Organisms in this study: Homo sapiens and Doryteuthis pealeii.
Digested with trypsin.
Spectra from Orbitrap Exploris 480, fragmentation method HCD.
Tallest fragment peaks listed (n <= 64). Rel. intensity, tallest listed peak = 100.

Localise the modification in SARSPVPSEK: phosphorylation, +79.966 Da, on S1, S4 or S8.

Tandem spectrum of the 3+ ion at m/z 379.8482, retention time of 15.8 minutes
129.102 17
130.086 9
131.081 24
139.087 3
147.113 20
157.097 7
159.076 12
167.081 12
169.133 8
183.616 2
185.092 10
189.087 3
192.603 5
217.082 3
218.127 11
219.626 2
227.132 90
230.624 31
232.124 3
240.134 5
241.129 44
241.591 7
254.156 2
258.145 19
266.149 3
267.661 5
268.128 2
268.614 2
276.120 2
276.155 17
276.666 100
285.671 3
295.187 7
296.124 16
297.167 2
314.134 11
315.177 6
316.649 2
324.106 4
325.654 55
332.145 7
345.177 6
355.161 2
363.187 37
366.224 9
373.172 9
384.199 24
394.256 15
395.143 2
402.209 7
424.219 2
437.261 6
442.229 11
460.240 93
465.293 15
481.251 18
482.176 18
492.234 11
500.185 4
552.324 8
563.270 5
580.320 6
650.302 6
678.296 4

The assignment to S4 agrees with b2 at 159.076 and b3 at 315.177, while the assignment to S1 does not. S4, not S8, is consistent with y4 2+ at 230.624, y3 at 363.187 and y4 at 460.240. The residue carrying it is S4: SARS[Phospho]PVPSEK.

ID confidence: 95%
Peak identities: 147.113 y1; 276.155 y2; 363.187 y3; 460.240 y4; 230.624 y4 2+; 159.076 b2; 315.177 b3; 482.176 b4; 241.591 b4 2+; 678.296 b6; 129.102 y1-H2O; 130.086 y1-NH3; 258.145 y2-H2O; 345.177 y3-H2O; 442.229 y4-H2O; 297.167 b3-H2O; 384.199 b4-H3PO4; 192.603 b4-H3PO4 2+; 481.251 b5-H3PO4; 241.129 b5-H3PO4 2+; 580.320 b6-H3PO4; 131.081 a2; 650.302 a6; 157.097 int(PS-CO); 167.081 int(PS-H2O); 185.092 int(PS); 189.087 int(SE-CO); 217.082 int(SE); 296.124 int(PSE-H2O); 314.134 int(PSE); 324.106 int(RS[Phospho]); 395.143 int(ARS[Phospho])